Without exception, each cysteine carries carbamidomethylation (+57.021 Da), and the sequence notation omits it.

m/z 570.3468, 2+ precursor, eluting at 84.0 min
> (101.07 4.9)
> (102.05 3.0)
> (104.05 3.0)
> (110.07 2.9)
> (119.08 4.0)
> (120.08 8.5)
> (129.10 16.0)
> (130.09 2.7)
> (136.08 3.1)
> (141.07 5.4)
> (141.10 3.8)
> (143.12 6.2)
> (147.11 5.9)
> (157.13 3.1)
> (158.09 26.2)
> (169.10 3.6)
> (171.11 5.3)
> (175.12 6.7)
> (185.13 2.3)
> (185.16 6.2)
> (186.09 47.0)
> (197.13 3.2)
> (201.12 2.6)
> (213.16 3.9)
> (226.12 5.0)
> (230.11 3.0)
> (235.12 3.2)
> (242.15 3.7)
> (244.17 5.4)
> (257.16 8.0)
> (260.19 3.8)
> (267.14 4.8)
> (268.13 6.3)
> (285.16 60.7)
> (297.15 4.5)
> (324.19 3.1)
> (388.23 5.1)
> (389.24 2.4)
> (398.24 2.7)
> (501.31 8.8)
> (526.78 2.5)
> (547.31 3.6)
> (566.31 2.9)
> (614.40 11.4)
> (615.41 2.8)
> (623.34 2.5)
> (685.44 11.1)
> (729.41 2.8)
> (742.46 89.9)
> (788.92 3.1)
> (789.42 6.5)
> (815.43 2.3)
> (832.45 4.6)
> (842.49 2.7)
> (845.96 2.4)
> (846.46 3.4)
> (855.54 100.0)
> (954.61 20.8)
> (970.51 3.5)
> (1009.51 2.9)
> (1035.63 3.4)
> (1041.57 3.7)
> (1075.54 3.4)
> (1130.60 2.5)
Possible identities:
* NAVLGALLNVR (99%)
PTMs: none | Precursor mass error: -2.8 ppm | Intensity explained: 73% | Cleavages seen: 8 of 10 | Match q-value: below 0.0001 | Precursor neutral mass: 1138.679 Da | Residues whose order the peaks leave open: N1-A2, N9-V10
Identified fragments:
| m/z | ion |
|---|---|
| 855.54 | y_8 |
| 742.46 | y_7 |
| 285.16 | b_3 |
| 186.09 | b_2 |
| 158.09 | a_2 |
| 954.61 | y_9 |
| 614.40 | y_5 |
| 685.44 | y_6 |
| 501.31 | y_4 |
| 257.16 | a_3 |
| 175.12 | y_1 |
| 268.13 | b_3-NH3 |
| 185.16 | int VL-CO |
| 143.12 | int AV-CO |
| 171.11 | int AV |
| 388.23 | y_3 |
| 267.14 | b_3-H2O |
| 213.16 | int VL |
| 242.15 | int LGA |
| 157.13 | int AL-CO |
| 398.24 | b_4 |
| 185.13 | int AL |

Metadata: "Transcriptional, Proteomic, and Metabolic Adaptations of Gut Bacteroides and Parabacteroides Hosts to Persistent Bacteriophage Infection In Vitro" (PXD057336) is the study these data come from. Proteolysis was carried out with trypsin. Fragment spectra were generated by HCD and measured on Orbitrap Exploris 480.